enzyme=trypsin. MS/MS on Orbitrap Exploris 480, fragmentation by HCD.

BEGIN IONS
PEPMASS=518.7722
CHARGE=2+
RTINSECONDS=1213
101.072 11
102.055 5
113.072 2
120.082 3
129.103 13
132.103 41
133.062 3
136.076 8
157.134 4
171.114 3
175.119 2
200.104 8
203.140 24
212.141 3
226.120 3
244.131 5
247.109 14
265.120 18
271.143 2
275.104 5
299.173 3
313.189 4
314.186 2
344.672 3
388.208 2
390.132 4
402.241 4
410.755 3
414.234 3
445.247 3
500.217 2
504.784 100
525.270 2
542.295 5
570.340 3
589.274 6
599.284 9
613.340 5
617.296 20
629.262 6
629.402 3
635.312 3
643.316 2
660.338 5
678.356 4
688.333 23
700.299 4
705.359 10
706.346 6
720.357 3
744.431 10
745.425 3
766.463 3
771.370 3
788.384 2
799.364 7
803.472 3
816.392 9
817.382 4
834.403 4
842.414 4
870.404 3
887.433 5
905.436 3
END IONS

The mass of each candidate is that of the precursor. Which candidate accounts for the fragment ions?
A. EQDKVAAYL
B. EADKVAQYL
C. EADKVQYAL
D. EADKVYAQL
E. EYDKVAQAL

E, peptide EYDKVAQAL.

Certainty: 99%
Matched peaks:
132.10	y1
203.14	y2
688.33	b6-H2O
617.30	b5-H2O
265.12	a2
101.07	immonium Q
744.43	y7
816.39	b7-H2O
136.08	immonium Y
200.10	int AQ
706.35	b6
275.10	b2-H2O
244.13	int DK
102.06	a1
887.43	b8-H2O
402.24	y4
817.38	b7-NH3
390.13	b3-H2O
834.40	b7
313.19	y3-H2O
635.31	b5
171.11	int VA
344.67	b6-H2O++
299.17	int VAQ
445.25	y8-H2O++
905.44	b8
629.40	y6
414.23	int DKVA
271.14	int AQA